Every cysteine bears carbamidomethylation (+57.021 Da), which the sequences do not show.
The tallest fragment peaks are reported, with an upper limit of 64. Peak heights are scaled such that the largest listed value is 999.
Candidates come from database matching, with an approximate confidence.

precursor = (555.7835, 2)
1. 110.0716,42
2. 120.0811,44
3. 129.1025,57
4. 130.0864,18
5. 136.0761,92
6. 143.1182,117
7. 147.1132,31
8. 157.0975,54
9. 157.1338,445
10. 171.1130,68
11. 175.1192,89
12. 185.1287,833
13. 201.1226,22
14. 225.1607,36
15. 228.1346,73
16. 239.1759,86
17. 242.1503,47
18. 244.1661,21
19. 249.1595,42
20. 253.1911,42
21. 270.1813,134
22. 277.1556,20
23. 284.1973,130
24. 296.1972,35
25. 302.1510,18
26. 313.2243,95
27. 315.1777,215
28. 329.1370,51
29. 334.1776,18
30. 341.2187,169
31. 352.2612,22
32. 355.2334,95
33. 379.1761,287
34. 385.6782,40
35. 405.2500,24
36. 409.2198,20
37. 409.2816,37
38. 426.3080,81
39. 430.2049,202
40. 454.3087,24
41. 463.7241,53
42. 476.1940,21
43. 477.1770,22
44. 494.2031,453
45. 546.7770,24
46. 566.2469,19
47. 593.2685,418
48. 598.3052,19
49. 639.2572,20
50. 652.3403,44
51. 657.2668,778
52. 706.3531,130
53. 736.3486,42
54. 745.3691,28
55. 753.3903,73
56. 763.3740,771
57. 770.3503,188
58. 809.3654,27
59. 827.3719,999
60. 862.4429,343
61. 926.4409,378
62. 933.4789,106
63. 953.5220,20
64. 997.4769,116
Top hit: LAVGLYDGM(+15.99)R, 99%
Modified residues: oxidation on M9
Precursor mass error: -1.3 ppm
Share of listed intensity explained: 89%
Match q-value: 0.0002
Protein: Tryptophanase (tnaA, Q9KN05)
Organism: Vibrio cholerae
Assignments: 129.10 is int. VG-CO; 136.08 is Y immonium; 143.12 is int. AV-CO; 157.10 is int. VG; 157.13 is a2; 171.11 is int. AV; 175.12 is y1; 185.13 is b2; 228.13 is int. AVG; 249.16 is int. LY-CO; 270.18 is int. VGL; 277.16 is int. LY; 284.20 is b3; 313.22 is a4; 315.18 is y3-CH4SO; 329.14 is y5^2; 334.18 is int. GLY; 341.22 is b4; 379.18 is y3; 385.68 is y6^2; 430.20 is y4-CH4SO; 463.72 is y8^2; 476.19 is y4-H2O; 477.18 is y4-NH3; 494.20 is y4; 546.78 is precursor-H2O^2; 593.27 is y5-CH4SO; 639.26 is y5-H2O; 657.27 is y5; 706.35 is y6-CH4SO; 763.37 is y7-CH4SO; 770.35 is y6; 809.37 is y7-H2O; 827.37 is y7; 862.44 is y8-CH4SO; 926.44 is y8; 933.48 is y9-CH4SO; 997.48 is y9

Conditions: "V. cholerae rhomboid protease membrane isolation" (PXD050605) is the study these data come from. Source species: Vibrio cholerae O1 biovar El Tor str. N16961. Experimental condition: strain: N16961; material: membrane fraction; fraction: gel band 10. Proteolysis was carried out with trypsin. Data acquired on Orbitrap Fusion Lumos.